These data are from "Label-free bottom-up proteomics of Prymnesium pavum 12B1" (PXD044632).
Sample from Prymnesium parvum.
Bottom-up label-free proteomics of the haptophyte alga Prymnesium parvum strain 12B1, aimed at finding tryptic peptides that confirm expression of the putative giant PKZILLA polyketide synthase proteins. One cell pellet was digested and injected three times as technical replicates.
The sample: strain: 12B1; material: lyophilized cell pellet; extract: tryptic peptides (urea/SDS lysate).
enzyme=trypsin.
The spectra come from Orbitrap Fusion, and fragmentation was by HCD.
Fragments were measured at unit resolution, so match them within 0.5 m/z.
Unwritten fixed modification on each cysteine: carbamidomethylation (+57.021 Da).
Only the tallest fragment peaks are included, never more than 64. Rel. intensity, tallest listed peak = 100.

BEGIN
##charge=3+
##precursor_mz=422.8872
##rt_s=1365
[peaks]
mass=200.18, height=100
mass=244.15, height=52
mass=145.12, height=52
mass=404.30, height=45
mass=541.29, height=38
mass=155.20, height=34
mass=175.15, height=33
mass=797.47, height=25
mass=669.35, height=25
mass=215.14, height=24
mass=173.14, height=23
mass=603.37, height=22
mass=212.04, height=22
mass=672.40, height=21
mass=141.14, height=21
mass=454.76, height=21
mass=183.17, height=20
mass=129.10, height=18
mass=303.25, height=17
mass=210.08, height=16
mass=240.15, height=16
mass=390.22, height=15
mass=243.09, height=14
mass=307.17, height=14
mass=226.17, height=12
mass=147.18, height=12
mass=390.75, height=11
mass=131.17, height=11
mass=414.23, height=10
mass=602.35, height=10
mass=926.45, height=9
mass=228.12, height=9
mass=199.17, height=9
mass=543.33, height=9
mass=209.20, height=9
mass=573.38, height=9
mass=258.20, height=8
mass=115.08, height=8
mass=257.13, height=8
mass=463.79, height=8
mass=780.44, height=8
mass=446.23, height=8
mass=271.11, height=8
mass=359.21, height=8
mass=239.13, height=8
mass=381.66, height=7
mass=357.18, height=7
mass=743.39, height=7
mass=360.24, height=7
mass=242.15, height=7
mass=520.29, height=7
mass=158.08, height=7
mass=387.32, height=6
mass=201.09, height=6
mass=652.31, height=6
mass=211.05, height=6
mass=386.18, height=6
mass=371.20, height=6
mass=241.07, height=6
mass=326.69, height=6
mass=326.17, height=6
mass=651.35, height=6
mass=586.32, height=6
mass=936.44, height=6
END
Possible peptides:
1. NILEQQHTQR: 99%
Modified residues: none; Chemical formula: C52H87N19O18; Error: -6.2 ppm; Cleavages seen: 8 of 9; Source protein: Polyadenylate-binding protein (AB1Y20_007523, A0AB34IY51); Organism: Prymnesium parvum; Order not shown by the fragments: N1-I2
Fragment matches: a(2) (200.18); y(3) (404.30); y(4) (541.29); y(1) (175.15); y(6) (797.47); y(5) (669.35); y(7)-H2O(2+) (454.76); y(2) (303.25); b(2)-H2O (210.08); y(6)-H2O(2+) (390.22); y(7) (926.45); b(2) (228.12); y(7)(2+) (463.79); y(6)-NH3 (780.44); y(4)(2+) (271.11); y(8)(2+) (520.29); y(1)-NH3 (158.08); y(3)-NH3 (387.32); y(5)-NH3 (652.31); y(3)-H2O (386.18); y(5)-H2O(2+) (326.17); y(5)-H2O (651.35)